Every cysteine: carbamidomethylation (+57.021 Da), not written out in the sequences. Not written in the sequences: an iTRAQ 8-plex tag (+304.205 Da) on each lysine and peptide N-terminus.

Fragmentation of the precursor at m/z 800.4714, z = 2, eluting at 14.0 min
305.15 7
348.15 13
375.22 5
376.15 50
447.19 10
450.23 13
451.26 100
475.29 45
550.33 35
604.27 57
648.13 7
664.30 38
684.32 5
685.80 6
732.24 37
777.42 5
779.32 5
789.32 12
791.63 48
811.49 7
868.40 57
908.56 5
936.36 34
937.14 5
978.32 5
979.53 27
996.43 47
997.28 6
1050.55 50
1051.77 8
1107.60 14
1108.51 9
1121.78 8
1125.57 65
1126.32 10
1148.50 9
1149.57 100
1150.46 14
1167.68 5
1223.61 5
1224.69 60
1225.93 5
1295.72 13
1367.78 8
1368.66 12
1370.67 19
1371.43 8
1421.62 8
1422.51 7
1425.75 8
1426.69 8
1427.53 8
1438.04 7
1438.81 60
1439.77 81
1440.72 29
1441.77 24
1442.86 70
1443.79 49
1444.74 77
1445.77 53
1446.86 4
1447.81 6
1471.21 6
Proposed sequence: AVEQGFNVK
Confidence: 0.99
Mods: only the fixed ones
Matched intensity: 57%
Bonds covered: 8 of 8
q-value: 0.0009
Protein match: V-type proton ATPase subunit B (VMA2, P16140)
Taxon: Saccharomyces cerevisiae
Observed mass: 1598.928 Da
Peaks accounted for:
* 348.15 = a1
* 376.15 = b1
* 447.19 = a2
* 451.26 = y1
* 475.29 = b2
* 550.33 = y2
* 604.27 = b3
* 664.30 = y3
* 732.24 = b4
* 789.32 = b5
* 791.63 = precursor-H2O²⁺
* 811.49 = y4
* 868.40 = y5
* 936.36 = b6
* 979.53 = y6-NH3
* 996.43 = y6
* 997.28 = y6 13C
* 1050.55 = b7
* 1107.60 = y7-H2O
* 1125.57 = y7
* 1149.57 = b8
* 1150.46 = b8 13C
* 1224.69 = y8

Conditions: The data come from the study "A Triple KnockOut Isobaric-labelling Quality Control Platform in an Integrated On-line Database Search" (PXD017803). The sample comes from Saccharomyces cerevisiae. Proteins were digested with trypsin. Fragmentation method: CID. Fragment tolerance: 0.5 m/z.